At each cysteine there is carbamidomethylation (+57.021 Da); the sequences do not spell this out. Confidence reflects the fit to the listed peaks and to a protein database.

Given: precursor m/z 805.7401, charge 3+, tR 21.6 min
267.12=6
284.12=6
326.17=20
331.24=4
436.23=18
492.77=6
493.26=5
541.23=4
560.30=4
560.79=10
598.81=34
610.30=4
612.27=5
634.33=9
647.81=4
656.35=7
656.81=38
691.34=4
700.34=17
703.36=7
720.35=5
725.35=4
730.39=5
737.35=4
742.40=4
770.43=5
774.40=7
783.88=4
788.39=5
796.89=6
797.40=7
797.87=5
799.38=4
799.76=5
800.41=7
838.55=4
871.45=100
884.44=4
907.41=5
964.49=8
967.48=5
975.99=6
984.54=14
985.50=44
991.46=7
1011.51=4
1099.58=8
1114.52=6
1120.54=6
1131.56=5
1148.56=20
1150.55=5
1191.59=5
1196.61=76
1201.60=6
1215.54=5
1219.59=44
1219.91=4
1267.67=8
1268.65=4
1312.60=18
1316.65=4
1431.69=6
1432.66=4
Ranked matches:
  KLATGVGDEGGYAPDLPANEEALK 0.90
Modified residues: none | Elemental formula: C105H167N27O38 | Precursor mass error: +0.8 ppm | Matched intensity: 64% | Bonds covered: 11 of 23 | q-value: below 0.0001 | Measured neutral mass: 2414.198 Da | Order taken from the database: K1-L2, A3-D8, L16-P17, N19-E21, A22-K24
Fragment assignments: 871.45 b9 | 1196.61 y11 | 1219.59 b13 | 985.50 b11 | 598.81 y11(2+) | 1148.56 b12 | 326.17 int PDL | 436.23 b9(2+) | 984.54 y9 | 634.33 y12(2+) | 1099.58 y10 | 1267.67 y12 | 703.36 y6 | 774.40 y7 | 1201.60 b13-18 | 492.77 y9(2+) | 284.12 int APD | 1431.69 b15 | 967.48 b11-18 | 610.30 b13(2+) | 1316.65 b14 | 725.35 y22(3+) | 331.24 y3 | 742.40 b8 | 541.23 int PANEE

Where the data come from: The origin of the sample is Myxococcus xanthus. Experimental condition: material: cells; treatment: biotin 100 µM and cephalexin 35 µg/ml; time: 4 h; medium: 1% CTT liquid medium; extract: streptavidin enrichment of biotinylated proteins, on-bead tryptic digest. Digestion: trypsin. Peptides were fragmented with HCD and the spectra were recorded on Orbitrap Exploris 480.